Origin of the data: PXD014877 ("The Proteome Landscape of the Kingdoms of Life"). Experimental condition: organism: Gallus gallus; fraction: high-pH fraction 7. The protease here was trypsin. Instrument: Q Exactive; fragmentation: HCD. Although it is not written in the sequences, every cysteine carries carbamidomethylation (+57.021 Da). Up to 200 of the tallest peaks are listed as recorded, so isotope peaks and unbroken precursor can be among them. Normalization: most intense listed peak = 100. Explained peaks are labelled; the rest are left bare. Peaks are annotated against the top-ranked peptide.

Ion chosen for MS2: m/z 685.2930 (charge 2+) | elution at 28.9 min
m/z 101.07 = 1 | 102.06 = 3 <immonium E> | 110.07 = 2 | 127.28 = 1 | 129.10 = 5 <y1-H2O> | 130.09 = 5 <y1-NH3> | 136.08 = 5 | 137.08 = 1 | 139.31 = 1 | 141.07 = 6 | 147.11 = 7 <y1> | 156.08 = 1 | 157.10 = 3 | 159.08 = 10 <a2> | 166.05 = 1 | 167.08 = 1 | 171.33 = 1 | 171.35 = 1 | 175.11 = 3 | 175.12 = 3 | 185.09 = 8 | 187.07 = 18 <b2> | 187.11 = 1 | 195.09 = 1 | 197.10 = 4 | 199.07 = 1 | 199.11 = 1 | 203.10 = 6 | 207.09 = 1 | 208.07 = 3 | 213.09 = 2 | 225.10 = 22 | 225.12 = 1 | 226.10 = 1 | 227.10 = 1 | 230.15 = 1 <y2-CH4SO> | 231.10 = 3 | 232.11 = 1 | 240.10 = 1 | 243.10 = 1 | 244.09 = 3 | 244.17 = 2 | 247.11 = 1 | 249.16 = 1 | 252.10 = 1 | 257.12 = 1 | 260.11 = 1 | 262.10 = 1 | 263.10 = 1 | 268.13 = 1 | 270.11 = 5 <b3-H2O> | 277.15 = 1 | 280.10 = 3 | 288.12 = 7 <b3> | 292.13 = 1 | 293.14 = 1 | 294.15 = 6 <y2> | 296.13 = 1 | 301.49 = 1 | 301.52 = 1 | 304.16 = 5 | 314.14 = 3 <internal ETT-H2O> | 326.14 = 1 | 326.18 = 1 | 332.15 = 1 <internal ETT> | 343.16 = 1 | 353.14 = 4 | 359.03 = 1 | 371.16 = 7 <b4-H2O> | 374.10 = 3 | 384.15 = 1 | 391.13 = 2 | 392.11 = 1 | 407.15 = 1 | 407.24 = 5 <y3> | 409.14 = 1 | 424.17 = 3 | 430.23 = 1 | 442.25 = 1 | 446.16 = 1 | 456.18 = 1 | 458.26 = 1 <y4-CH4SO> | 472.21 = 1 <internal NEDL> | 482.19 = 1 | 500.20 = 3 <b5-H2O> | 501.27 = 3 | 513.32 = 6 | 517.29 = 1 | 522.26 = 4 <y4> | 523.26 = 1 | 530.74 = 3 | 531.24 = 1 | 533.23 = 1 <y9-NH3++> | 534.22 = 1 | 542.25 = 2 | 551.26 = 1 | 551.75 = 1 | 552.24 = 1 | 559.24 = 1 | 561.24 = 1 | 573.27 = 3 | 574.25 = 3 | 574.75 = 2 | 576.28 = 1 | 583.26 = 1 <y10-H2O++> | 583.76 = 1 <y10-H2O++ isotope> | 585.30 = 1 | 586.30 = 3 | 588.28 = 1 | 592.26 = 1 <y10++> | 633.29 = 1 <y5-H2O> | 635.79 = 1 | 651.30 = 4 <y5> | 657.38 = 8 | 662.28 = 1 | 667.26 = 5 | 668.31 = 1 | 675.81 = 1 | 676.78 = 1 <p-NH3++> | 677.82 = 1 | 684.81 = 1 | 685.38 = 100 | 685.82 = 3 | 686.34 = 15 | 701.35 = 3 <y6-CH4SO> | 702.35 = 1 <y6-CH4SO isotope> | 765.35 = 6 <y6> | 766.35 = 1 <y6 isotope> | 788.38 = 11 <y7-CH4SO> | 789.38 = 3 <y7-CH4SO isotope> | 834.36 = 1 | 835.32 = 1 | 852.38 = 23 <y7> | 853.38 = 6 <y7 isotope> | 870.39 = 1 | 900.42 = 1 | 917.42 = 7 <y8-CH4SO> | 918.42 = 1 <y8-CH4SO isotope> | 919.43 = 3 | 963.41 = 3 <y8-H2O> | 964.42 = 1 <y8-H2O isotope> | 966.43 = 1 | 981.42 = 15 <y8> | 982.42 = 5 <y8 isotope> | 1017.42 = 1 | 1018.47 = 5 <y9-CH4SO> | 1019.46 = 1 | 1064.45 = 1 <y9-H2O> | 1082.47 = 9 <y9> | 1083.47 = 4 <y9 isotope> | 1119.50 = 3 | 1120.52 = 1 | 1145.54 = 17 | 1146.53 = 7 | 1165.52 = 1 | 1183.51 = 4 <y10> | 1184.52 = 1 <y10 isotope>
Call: GETTESNEDLM(ox)K (99%)
Formula: C53H88N14O26S
Monoisotopic mass: 1368.5715 Da
Precursor error: -0.0 ppm
Bonds covered: 10 of 11
Source protein: Golgi associated, gamma adaptin ear containing, ARF binding protein 1 (GGA1, A0A8V0YUE2)
Position in protein: 221-232
Species: Gallus gallus
Observed mass: 1368.571 Da
Residues the ladder does not order: G1-E2